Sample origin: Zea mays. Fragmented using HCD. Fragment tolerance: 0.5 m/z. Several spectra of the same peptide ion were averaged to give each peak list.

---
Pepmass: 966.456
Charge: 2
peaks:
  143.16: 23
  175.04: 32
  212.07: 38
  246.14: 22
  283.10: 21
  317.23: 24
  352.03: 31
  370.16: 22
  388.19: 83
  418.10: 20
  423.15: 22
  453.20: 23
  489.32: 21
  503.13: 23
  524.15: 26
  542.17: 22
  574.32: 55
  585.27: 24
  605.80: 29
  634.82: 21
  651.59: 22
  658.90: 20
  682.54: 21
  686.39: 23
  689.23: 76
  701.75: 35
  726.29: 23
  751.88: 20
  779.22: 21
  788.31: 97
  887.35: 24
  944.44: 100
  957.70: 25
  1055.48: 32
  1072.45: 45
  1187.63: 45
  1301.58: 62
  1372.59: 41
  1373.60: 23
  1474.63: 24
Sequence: AASASATANDQGVVDADAAAR
Match probability: 99%
Other candidates: nothing close
Mods: none; Share of listed intensity explained: 72%; Cleavages seen: 14 of 20; Stretches of unproven order: S3-T7, D17-A18
Ion assignments: y1 = 175.04, y2 = 246.14, y3 = 317.23, y5 = 503.13, y6 = 574.32, y7 = 689.23, y8 = 788.31, y9 = 887.35, y10 = 944.44, y11 = 1072.45, y12 = 1187.63, y13 = 1301.58, y13 2+ = 651.59, y14 = 1372.59, b2 = 143.16, y11-NH3 = 1055.48, y12-H2O 2+ = 585.27, b3-H2O = 212.07, b4-H2O = 283.10, b7-H2O = 542.17, b5-H2O or y4-H2O = 370.16, y4 or b5 = 388.19, precursor-H2O 2+ = 957.70, y14 iso1 = 1373.60